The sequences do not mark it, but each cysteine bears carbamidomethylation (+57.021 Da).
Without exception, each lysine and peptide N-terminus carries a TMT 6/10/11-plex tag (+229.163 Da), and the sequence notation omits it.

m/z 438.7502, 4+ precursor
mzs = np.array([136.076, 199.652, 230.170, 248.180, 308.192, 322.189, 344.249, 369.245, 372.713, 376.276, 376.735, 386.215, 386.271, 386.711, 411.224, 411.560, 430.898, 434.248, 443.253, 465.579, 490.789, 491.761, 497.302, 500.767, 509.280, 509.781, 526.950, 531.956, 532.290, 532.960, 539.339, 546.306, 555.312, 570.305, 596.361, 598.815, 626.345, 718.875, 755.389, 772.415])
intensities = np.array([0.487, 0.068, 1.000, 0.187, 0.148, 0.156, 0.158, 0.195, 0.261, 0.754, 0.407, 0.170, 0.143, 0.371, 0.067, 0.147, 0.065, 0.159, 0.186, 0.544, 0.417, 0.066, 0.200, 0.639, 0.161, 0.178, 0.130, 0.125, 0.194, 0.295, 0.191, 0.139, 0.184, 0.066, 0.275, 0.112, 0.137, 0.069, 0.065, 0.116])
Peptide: RQEELDRGYK, probability 99%
PTMs: only the fixed ones; Elemental formula: C70[13C]8H128N20[15N]2O23; Calculated mass: 1750.9732 Da; Precursor mass error: -0.8 ppm; Share of listed intensity explained: 68%; Source protein: Structural maintenance of chromosomes protein 3 (SMC3, Q9UQE7); Order not shown by the fragments: Q2-E3
Annotated peaks: 230.170 [cleaved tag]; 376.276 [y1]; 500.767 [b6(2+)]; 136.076 [Y immonium]; 490.789 [y6(2+)]; 376.735 [y4(2+)]; 386.711 [b4(2+)]; 596.361 [y3]; 497.302 [b2-NH3]; 539.339 [y2]; 443.253 [b5(2+)]; 555.312 [y7(2+)]; 386.215 [b7(3+)]; 434.248 [y5(2+)]; 322.189 [b3(2+)]; 386.271 [b1]; 546.306 [y7-H2O(2+)]; 626.345 [b3-NH3]; 772.415 [b4]; 598.815 [b8-NH3(2+)]; 491.761 [b6-H2O(2+)]; 570.305 [b7-NH3(2+)]; 755.389 [b4-NH3]

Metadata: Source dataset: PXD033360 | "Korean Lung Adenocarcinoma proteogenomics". Taxonomy: Homo sapiens. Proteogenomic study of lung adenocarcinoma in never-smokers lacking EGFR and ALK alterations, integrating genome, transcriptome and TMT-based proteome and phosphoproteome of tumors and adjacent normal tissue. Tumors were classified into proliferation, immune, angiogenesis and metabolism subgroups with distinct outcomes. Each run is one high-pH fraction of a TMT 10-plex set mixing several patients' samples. Sample conditions: material: lung tissue; clinical group: never-smoker lung adenocarcinoma without EGFR or ALK alteration; extract: tryptic peptides, high-pH reversed-phase fraction, global proteome; fraction: 6. Proteolysis: trypsin. The spectra come from Q Exactive, and fragmentation was by HCD.